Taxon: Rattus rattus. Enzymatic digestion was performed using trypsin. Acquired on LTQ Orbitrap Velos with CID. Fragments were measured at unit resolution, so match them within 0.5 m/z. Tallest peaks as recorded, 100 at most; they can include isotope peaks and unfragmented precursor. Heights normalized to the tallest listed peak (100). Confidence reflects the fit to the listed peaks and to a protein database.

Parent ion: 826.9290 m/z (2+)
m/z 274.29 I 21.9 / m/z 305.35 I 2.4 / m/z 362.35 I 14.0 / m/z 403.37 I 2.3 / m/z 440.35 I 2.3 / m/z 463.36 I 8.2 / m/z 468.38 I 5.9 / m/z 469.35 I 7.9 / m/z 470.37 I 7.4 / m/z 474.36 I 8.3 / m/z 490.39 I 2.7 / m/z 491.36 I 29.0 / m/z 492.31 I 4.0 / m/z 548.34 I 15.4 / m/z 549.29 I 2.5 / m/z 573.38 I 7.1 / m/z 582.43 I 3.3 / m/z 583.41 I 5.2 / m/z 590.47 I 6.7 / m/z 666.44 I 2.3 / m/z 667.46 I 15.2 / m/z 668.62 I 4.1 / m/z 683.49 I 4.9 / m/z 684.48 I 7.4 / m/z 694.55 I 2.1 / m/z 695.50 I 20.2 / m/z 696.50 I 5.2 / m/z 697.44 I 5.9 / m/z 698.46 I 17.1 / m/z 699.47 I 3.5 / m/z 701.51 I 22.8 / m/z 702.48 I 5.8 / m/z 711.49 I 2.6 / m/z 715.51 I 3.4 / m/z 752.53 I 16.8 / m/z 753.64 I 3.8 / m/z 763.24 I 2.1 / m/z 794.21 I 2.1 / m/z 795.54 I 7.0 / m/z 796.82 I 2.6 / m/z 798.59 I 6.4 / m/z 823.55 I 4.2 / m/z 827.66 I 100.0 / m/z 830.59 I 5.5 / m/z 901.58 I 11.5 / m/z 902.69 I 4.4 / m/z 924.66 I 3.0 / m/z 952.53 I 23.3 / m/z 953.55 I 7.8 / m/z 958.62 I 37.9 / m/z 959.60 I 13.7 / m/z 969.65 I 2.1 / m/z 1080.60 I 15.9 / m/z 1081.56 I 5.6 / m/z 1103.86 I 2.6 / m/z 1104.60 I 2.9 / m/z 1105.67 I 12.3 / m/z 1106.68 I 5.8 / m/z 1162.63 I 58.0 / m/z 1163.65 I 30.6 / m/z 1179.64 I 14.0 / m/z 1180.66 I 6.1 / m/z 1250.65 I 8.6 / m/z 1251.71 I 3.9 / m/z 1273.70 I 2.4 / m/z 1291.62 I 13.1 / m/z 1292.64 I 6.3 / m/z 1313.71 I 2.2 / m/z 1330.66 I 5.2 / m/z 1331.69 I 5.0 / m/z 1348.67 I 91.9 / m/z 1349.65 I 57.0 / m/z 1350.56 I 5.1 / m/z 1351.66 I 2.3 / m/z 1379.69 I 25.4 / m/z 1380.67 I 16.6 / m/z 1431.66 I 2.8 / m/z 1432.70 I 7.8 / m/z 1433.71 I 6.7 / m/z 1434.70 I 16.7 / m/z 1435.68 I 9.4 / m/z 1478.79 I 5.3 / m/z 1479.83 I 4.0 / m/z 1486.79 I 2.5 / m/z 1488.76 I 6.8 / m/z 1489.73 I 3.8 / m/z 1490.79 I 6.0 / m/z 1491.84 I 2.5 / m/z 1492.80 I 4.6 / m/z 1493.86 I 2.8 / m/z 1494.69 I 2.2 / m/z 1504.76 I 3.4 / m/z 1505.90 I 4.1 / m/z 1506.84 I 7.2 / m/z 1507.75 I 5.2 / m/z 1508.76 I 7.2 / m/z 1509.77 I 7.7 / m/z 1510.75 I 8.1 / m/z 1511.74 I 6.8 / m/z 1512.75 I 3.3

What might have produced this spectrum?
(+304.21)-GEGFGAEQVAEVR
Assignment confidence: high

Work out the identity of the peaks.
274.29 = y2, 362.35 = b1, 403.37 = y3, 463.36 = a2, 474.36 = y4, 491.36 = b2, 492.31 = b2 13C, 548.34 = b3, 549.29 = b3 13C, 573.38 = y5, 667.46 = a4, 683.49 = y6-18, 684.48 = y6-17, 695.50 = b4, 696.50 = b4 13C, 701.51 = y6, 702.48 = y6 13C, 752.53 = b5, 753.64 = b5 13C, 795.54 = a6, 823.55 = b6, 830.59 = y7, 901.58 = y8, 902.69 = y8 13C, 952.53 = b7, 953.55 = b7 13C, 958.62 = y9, 959.60 = y9 13C, 1080.60 = b8, 1081.56 = b8 13C, 1105.67 = y10, 1106.68 = y10 13C, 1162.63 = y11, 1163.65 = y11 13C, 1179.64 = b9, 1180.66 = b9 13C, 1250.65 = b10, 1251.71 = b10 13C, 1273.70 = y12-18, 1291.62 = y12, 1292.64 = y12 13C, 1379.69 = b11, 1380.67 = b11 13C, 1478.79 = b12, 1479.83 = b12 13C

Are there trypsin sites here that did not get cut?
Missed sites: 0.

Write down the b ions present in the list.
b1, b2, b3, b4, b5, b6, b7, b8, b9, b10, b11 and b12.

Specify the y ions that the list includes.
y2, y3, y4, y5, y6, y7, y8, y9, y10, y11 and y12.

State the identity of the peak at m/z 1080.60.
What appears at m/z 1080.60 is b8, namely the first 8 residues (GEGFGAEQ), charge 1+.